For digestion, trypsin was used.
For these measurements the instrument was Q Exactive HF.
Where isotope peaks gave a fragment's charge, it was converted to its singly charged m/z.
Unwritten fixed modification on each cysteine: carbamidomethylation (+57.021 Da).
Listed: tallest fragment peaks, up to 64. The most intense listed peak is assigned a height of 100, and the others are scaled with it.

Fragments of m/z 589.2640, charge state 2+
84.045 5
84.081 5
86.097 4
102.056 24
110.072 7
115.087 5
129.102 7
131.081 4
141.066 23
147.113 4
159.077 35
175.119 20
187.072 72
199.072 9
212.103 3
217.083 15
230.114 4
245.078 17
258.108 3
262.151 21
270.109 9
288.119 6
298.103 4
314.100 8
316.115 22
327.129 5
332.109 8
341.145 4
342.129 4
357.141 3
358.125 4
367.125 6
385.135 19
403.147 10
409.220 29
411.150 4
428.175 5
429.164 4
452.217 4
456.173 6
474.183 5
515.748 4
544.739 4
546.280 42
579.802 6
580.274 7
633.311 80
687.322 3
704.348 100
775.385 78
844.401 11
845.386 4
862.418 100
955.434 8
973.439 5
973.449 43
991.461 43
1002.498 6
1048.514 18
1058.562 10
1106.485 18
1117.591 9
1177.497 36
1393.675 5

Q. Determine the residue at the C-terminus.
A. Arginine, symbol R.

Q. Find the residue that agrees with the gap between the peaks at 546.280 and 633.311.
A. The spacing comes out at 87.031. That corresponds to serine (S), residue mass 87.032.

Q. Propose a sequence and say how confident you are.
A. {"ADESAASHFSR": "99%"}

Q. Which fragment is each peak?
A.
ion	m/z
immonium E-H2O	84.045
immonium E	102.056
immonium H	110.072
a2	159.077
y1	175.119
b2	187.072
int ES-H2O	199.072
int SAA-H2O	212.103
int ES	217.083
int SAA	230.114
int DE	245.078
y2	262.151
a3	288.119
b3-H2O	298.103
int DES-H2O	314.100
b3	316.115
int DES	332.109
b4-H2O	385.135
b4	403.147
y3	409.220
b5-H2O	456.173
b5	474.183
y10-H2O^2	544.739
y4	546.280
y5	633.311
y6-NH3	687.322
y6	704.348
y7	775.385
y8-H2O	844.401
y8-NH3	845.386
y8	862.418
y9-H2O	973.449
y9	991.461
y10	1106.485